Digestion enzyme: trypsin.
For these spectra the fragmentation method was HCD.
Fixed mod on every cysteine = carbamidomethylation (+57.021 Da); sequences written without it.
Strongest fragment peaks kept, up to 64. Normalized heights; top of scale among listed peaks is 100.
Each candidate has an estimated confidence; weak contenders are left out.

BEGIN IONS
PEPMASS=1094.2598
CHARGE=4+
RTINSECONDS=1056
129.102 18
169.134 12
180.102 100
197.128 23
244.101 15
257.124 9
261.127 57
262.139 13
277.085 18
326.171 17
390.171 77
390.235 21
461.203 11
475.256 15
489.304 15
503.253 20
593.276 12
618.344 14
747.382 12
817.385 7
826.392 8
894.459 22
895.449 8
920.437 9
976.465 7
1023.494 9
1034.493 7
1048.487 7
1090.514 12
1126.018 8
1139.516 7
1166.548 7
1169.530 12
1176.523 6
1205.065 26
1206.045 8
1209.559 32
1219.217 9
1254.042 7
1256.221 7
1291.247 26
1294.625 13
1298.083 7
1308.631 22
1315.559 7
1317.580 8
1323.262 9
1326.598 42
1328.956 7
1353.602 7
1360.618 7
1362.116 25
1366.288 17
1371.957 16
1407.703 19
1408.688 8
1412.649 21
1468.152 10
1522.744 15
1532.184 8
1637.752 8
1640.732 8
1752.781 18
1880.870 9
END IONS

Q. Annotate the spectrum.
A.
- y2+, 262.14
- y3+, 390.24
- y4+, 489.30
- y5+, 618.34
- y6+, 747.38
- y7+, 894.46
- y8+, 1023.49
- y10+, 1209.56
- y11+, 1308.63
- y12+, 1407.70
- y13+, 1522.74
- y14+, 1637.75
- y15+, 1752.78
- y16+, 1880.87
- y17++, 976.47
- y19++, 1090.51
- y20++, 1126.02
- y21++, 1169.53
- y22++, 1205.07
- y24++, 1298.08
- y25++, 1326.60
- y26++, 1362.12
- y27++, 1412.65
- y32+++, 1139.52
- y36+++, 1291.25
- y38+++, 1371.96
- b2+, 261.13
- b3+, 390.17
- b4+, 503.25
- b10+, 1166.55
- b11+, 1294.63
- b14++, 826.39
- b31++, 1640.73
- b37+++, 1328.96
- y1-H2O+, 129.10
- y23-NH3++, 1254.04
- y25-H2O++, 1317.58
- y26-NH3++, 1353.60
- y28-NH3++, 1468.15
- y29-NH3++, 1532.18
- b2-CH4SO+, 197.13
- b3-CH4SO+, 326.17
- b14-H2O++, 817.39
- b26-NH3++, 1360.62
- a4+, 475.26
- QQ internal, 257.12
- M[+15.9949]E internal, 277.09
- M[+15.9949]EIA internal, 461.20

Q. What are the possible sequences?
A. LM[+15.9949]EIAQQQHAQQQTAGADASANNAKDDDVVDAEFEEVKDK, confident, 99%

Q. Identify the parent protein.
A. Chaperone protein DnaK (dnaK, P0A6Z0), residues 598 to 637.

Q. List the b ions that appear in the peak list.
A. b2, b3, b4, b10, b11, b14, b31 and b37.

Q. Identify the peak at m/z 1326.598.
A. The ion y25++ accounts for m/z 1326.598: the last 25 residues (GADASANNAKDDDVVDAEFEEVKDK), charge 2+.

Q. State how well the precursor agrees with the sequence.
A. Error in ppm: +2.5 (calculated m/z 1094.2570).